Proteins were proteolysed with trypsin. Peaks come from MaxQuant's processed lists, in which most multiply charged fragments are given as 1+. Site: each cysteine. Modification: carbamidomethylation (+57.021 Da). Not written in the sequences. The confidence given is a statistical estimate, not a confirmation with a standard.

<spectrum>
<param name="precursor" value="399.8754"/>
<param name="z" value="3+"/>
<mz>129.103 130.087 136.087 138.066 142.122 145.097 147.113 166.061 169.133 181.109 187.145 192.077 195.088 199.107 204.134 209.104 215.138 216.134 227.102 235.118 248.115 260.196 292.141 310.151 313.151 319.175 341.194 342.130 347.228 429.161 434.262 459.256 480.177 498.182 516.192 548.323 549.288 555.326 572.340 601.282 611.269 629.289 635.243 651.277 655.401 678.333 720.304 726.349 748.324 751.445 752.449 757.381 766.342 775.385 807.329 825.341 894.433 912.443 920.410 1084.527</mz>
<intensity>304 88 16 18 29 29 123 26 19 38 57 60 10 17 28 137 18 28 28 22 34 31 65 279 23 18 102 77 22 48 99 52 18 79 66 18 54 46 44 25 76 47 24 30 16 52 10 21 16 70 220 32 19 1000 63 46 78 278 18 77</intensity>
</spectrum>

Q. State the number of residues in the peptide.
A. Number of residues: 11.

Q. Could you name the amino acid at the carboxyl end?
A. Lysine, K.

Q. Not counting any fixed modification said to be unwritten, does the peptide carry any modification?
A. No modification to report.

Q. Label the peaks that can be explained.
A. 775.39 is y7 | 129.10 is y1-H2O | 310.15 is int(TAH) | 912.44 is y8 | 209.10 is int(AH) | 147.11 is y1 | 434.26 is y4 | 130.09 is y1-NH3 | 894.43 is y8-H2O | 342.13 is int(PED) | 1084.53 is y10 | 516.19 is int(PEDSS) | 292.14 is int(TAH-H2O) | 187.15 is a2 | 549.29 is y5 | 678.33 is y6 | 429.16 is int(PEDS) | 181.11 is int(AH-CO) | 757.38 is y7-H2O | 260.20 is y2 | 227.10 is int(PE) | 235.12 is int(HP) | 347.23 is y3 | 215.14 is b2 | 920.41 is b9-H2O | 199.11 is int(PE-CO)

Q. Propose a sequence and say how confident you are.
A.
1. ITAHPEDSSIK | confident, 99%

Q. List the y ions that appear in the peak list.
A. y1, y2, y3, y4, y5, y6, y7, y8 and y10.

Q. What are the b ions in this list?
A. b2.

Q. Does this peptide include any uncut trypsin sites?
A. None were missed.